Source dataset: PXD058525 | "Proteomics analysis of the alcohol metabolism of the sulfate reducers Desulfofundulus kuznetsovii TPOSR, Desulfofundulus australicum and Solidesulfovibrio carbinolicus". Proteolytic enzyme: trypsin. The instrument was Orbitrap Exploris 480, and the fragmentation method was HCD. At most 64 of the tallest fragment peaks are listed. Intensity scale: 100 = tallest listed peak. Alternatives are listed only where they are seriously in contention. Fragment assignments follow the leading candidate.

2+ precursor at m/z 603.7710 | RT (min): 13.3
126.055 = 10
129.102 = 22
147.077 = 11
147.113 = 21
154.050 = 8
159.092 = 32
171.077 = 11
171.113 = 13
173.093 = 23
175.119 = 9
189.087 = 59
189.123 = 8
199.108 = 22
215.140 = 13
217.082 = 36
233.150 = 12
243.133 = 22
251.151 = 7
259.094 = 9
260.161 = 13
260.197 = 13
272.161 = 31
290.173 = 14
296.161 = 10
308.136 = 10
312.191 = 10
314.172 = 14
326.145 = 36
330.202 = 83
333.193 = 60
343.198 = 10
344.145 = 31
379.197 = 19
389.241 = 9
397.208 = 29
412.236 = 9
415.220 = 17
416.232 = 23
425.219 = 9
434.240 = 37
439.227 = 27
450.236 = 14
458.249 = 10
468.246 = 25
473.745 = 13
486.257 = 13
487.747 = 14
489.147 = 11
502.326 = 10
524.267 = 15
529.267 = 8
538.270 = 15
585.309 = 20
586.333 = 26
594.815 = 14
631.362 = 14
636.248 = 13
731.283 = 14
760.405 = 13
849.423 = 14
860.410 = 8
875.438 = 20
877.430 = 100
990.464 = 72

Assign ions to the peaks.
y1 +K (147.113) | y2 +I (260.197) | y3 +E (389.241) | y4 +I (502.326) | y5 +E (631.362) | y6 +E (760.405) | y7 +D (875.438) | y8 +D (990.464) | b2 +SE (217.082) | y1-H2O (129.102) | a2 (189.087) | int(EDDE) (489.147)

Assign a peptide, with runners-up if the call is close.
1. SEDDEEIEIK - 0.99